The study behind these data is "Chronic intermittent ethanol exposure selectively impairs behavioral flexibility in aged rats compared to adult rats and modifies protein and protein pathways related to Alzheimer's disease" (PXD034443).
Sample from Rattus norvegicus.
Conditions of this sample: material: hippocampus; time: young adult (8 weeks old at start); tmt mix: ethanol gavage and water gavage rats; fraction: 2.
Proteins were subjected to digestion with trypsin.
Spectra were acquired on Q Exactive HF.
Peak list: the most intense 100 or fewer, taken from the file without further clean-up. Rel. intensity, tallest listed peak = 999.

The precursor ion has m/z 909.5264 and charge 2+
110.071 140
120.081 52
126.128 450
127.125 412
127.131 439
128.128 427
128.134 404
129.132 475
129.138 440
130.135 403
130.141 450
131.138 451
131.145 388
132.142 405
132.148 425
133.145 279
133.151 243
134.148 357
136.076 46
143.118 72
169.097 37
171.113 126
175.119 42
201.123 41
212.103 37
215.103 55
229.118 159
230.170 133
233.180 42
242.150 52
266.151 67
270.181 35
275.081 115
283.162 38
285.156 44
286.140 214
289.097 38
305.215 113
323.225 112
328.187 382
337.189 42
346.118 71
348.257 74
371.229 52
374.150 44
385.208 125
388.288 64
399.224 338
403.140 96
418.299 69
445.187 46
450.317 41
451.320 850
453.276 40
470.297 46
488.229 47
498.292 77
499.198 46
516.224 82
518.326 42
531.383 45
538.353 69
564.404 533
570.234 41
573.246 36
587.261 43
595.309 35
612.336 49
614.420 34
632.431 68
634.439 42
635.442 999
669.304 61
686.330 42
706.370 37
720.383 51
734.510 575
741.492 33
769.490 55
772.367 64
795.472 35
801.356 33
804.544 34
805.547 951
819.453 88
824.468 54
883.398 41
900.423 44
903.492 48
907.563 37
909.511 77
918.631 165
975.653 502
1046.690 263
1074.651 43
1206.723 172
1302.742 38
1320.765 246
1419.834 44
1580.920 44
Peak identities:
mz,ion
451.320,y1 +K[TMTpro]
564.404,y2 +I
635.442,y3 +A
734.510,y4 +V
805.547,y5 +A
918.631,y6 +I
975.653,y7 +G
1046.690,y8 +A
1206.723,y9 +C[Carbamidomethyl]
1320.765,y10 +N
1419.834,y11 +V
795.472,y13^2 +VA
229.118,b2 +ID
328.187,b3 +V
399.224,b4 +A
498.292,b5 +V
612.336,b6 +N
772.367,b7 +C[Carbamidomethyl]
900.423,b9 +AG
595.309,b6-NH3
883.398,b9-NH3
201.123,a2
371.229,a4
470.297,a5
143.118,internal VA-CO
171.113,internal VA
215.103,internal DV
242.150,internal AGI
270.181,internal VAV
275.081,internal NC[Carbamidomethyl]
285.156,internal AVN
286.140,internal DVA
289.097,internal C[Carbamidomethyl]AG
346.118,internal NC[Carbamidomethyl]A
374.150,internal VNC[Carbamidomethyl]
385.208,internal DVAV
403.140,internal NC[Carbamidomethyl]AG
445.187,internal AVNC[Carbamidomethyl]
305.215,whole tag
126.128,reporter
127.125,reporter
127.131,reporter
128.128,reporter
128.134,reporter
129.132,reporter
129.138,reporter
130.135,reporter
130.141,reporter
131.138,reporter
131.145,reporter
132.142,reporter
132.148,reporter
133.145,reporter
133.151,reporter
134.148,reporter
Candidates, best first: {"IDVAVNC[Carbamidomethyl]AGIAVAIK[TMTpro]": 0.99}
Calculated mass: 1817.0405 Da | Precursor mass error: -1.3 ppm | Explained intensity: 85% | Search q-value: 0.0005 | From protein: 3-hydroxyacyl-CoA dehydrogenase type-2 (Hsd17b10, O70351) | Position in protein: 85-99 | Protein's organism: Rattus norvegicus | Observed mass: 1817.038 Da | Order not fixed by the main ion series: I1-D2